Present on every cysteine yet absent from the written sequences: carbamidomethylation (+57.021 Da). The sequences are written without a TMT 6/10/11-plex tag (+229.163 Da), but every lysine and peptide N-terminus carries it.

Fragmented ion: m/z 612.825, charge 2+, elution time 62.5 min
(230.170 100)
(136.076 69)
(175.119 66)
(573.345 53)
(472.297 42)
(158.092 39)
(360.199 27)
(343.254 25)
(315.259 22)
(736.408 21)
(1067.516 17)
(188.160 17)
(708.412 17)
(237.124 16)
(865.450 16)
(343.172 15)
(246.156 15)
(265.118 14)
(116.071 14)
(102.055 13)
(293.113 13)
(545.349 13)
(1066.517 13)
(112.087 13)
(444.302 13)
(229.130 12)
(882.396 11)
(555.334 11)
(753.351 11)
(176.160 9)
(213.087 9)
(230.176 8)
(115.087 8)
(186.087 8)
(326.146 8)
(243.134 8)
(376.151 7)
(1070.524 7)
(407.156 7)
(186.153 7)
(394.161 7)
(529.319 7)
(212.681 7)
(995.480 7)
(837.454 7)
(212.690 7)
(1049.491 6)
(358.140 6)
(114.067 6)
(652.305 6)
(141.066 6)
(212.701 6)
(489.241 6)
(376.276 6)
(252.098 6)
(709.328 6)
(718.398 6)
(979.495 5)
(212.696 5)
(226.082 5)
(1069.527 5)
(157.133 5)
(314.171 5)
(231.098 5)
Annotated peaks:
* 230.170 = whole tag
* 136.076 = Y immonium
* 175.119 = y1
* 573.345 = b3
* 472.297 = b2
* 158.092 = y1-17
* 360.199 = y3
* 343.254 = b1
* 315.259 = a1
* 736.408 = b4
* 708.412 = a4
* 237.124 = TY-28 internal
* 865.450 = b5
* 343.172 = y3-17
* 246.156 = y2
* 265.118 = TY internal
* 102.055 = E immonium
* 293.113 = YE internal
* 545.349 = a3
* 112.087 = R-17 immonium
* 444.302 = a2
* 229.130 = y2-17
* 882.396 = y7
* 555.334 = b3-18
* 753.351 = y6
* 213.087 = ET-18 internal
* 186.087 = NA internal
* 376.151 = ETY-18 internal
* 407.156 = YEN internal
* 394.161 = ETY internal
* 837.454 = a5
* 652.305 = y5
* 489.241 = y4
* 718.398 = b4-18
* 979.495 = b6
* 231.098 = ET internal
Leading candidate: LETYENAR (99%)
PTMs: only the fixed ones | Formula: C50[13C]4H86N13[15N]O18 | Explained intensity: 77% | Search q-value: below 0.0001 | From protein: Pre-mRNA-processing factor 6 (Prp6, Q9VVU6) | Residues: 433-440 | Precursor neutral mass: 1223.635 Da | Order not fixed by the main ion series: none

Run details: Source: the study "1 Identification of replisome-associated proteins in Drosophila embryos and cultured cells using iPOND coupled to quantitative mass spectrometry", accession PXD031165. The sample comes from Drosophila melanogaster. Conditions of this sample: material: whole embryos; time: 3-5 h after egg laying (post-MZT); extract: iPOND streptavidin pull-down of EdU-labelled nascent chromatin; multiplexed conditions: EdU pulse and thymidine chase replicates. Digest: trypsin. The fragmentation method was HCD.